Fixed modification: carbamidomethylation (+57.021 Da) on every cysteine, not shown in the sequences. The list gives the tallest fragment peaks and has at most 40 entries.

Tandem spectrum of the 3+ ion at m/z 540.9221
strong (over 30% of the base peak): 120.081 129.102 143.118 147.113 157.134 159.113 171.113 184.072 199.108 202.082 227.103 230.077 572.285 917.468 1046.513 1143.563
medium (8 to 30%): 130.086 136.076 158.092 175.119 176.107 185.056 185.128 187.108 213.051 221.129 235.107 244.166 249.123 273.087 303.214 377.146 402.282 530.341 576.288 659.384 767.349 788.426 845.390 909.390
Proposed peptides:
1. NDFTPEEEEQVRK (99%)
Modified residues: none
Error: +1.1 ppm
Bond coverage: 11 of 12
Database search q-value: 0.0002
Residues the ladder does not order: N1-D2
Fragment annotation: 120.081 is F immonium; 230.077 is b2+; 199.108 is TP internal; 227.103 is PE internal; 1143.563 is y9+; 202.082 is a2+; 129.102 is y1-H2O+; 917.468 is y7+; 171.113 is TP-CO internal; 572.285 is y9++; 1046.513 is y8+; 147.113 is y1+; 788.426 is y6+; 221.129 is FT-CO internal; 130.086 is y1-NH3+; 530.341 is y4+; 659.384 is y5+; 377.146 is b3+; 402.282 is y3+; 303.214 is y2+; 213.051 is b2-NH3+; 249.123 is FT internal

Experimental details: Peptides were generated by digestion with trypsin. Spectra from Q Exactive.